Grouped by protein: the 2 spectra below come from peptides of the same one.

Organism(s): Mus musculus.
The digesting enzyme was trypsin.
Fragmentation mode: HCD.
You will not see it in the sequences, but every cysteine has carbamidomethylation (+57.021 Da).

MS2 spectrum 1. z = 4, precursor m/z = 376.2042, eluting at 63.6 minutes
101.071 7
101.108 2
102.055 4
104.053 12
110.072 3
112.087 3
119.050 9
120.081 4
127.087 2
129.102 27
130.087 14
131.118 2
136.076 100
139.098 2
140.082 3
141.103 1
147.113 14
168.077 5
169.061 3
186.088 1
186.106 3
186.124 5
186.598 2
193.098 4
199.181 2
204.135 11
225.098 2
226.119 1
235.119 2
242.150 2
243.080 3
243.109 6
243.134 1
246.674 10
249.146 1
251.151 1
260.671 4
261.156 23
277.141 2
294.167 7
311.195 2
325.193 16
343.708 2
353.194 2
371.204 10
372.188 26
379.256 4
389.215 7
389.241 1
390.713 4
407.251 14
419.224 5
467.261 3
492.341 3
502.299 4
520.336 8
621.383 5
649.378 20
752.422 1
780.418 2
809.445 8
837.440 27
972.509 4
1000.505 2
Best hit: RHLIEMGYLQGGK
Posterior probability: 99%
Other contenders: -
Fragment ions: 101.071 -> Imm-Q | 101.108 -> Imm-K | 102.055 -> Imm-E | 104.053 -> Imm-M | 110.072 -> Imm-H | 112.087 -> Imm-R-NH3 | 129.102 -> y(1)-H2O | 130.087 -> y(1)-NH3 | 136.076 -> Imm-Y | 147.113 -> y(1) | 186.088 -> int(QG) | 186.124 -> y(2)-H2O | 186.598 -> y(4)-NH3++ | 204.135 -> y(2) | 242.150 -> int(LQ) | 243.109 -> int(QGG) | 243.134 -> int(IE) | 251.151 -> int(HL) | 260.671 -> b(4)++ | 261.156 -> y(3) | 277.141 -> b(2)-NH3 | 294.167 -> b(2) | 325.193 -> b(5)++ | 371.204 -> y(4)-H2O | 372.188 -> y(4)-NH3 | 379.256 -> a(3) | 389.215 -> y(4) | 389.241 -> b(3)-H2O | 390.713 -> b(6)++ | 407.251 -> b(3) | 419.224 -> b(7)++ | 492.341 -> a(4) | 502.299 -> y(5) | 520.336 -> b(4) | 621.383 -> a(5) | 649.378 -> b(5) | 752.422 -> a(6) | 780.418 -> b(6) | 809.445 -> a(7) | 837.440 -> b(7) | 972.509 -> a(8) | 1000.505 -> b(8)

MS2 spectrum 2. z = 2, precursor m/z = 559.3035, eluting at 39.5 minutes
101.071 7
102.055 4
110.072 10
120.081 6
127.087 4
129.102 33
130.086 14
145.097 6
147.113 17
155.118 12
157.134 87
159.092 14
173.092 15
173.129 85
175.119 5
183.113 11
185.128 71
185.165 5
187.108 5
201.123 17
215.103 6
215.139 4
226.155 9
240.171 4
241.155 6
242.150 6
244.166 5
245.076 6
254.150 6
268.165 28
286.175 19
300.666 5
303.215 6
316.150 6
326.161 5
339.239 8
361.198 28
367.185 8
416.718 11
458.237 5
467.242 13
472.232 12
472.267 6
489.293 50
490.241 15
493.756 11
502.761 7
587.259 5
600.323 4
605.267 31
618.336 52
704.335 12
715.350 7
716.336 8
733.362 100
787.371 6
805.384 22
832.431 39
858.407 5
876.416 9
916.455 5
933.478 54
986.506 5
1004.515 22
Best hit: LATVDEWRK
Posterior probability: 99%
Other contenders: -
Fragment ions: 102.055 -> Imm-E | 129.102 -> y(1)-H2O | 130.086 -> y(1)-NH3 | 145.097 -> int(AT-CO) | 147.113 -> y(1) | 157.134 -> a(2) | 159.092 -> Imm-W | 173.092 -> int(AT) | 173.129 -> int(TV-CO) | 183.113 -> int(TV-H2O) | 185.128 -> b(2) | 187.108 -> int(VD-CO) | 201.123 -> int(TV) | 215.103 -> int(VD) | 245.076 -> int(DE) | 268.165 -> b(3)-H2O | 286.175 -> b(3) | 300.666 -> y(4)-H2O++ | 303.215 -> y(2) | 316.150 -> int(TVD) | 367.185 -> y(5)++ | 416.718 -> y(6)++ | 458.237 -> y(7)-H2O++ | 467.242 -> y(7)++ | 472.232 -> int(EWR) | 472.267 -> y(3)-NH3 | 489.293 -> y(3) | 493.756 -> y(8)-H2O++ | 502.761 -> y(8)++ | 587.259 -> int(DEWR) | 600.323 -> y(4)-H2O | 618.336 -> y(4) | 715.350 -> y(5)-H2O | 716.336 -> y(5)-NH3 | 733.362 -> y(5) | 832.431 -> y(6) | 916.455 -> y(7)-NH3 | 933.478 -> y(7) | 986.506 -> y(8)-H2O | 1004.515 -> y(8)

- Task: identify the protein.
  N-acylneuraminate cytidylyltransferase (Cmas, Q99KK2).

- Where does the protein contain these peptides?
  RHLIEMGYLQGGK (220-232), LATVDEWRK (349-357).

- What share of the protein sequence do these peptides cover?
  The peptides include 22 of the 432 residues of the protein (5%).